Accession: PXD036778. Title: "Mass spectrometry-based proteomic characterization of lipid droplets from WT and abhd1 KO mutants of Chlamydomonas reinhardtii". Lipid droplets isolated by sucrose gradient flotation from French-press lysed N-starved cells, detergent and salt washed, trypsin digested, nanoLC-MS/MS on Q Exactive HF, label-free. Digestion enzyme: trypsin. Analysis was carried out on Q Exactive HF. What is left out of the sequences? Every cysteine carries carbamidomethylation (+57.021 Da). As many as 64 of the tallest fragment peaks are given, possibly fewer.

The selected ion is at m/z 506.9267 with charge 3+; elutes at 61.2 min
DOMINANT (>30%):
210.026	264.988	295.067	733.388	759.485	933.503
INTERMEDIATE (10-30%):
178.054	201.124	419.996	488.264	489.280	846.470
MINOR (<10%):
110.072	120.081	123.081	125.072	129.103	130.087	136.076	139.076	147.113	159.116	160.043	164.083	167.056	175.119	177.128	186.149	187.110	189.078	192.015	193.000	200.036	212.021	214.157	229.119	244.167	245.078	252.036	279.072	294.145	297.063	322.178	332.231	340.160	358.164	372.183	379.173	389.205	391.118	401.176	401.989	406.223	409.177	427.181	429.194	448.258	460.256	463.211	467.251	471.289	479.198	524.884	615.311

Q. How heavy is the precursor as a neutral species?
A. A neutral mass of 1517.758 Da follows from (m/z − 1.00728) × 3.

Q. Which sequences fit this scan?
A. DLEDLSLTQGDGKK, 99%

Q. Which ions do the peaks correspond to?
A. [(147.113, "y1"), (332.231, "y3"), (733.388, "y7"), (846.470, "y8"), (933.503, "y9"), (467.251, "y9++"), (229.119, "b2"), (358.164, "b3"), (129.103, "y1-H2O"), (130.087, "y1-NH3"), (615.311, "y6-NH3"), (201.124, "a2")]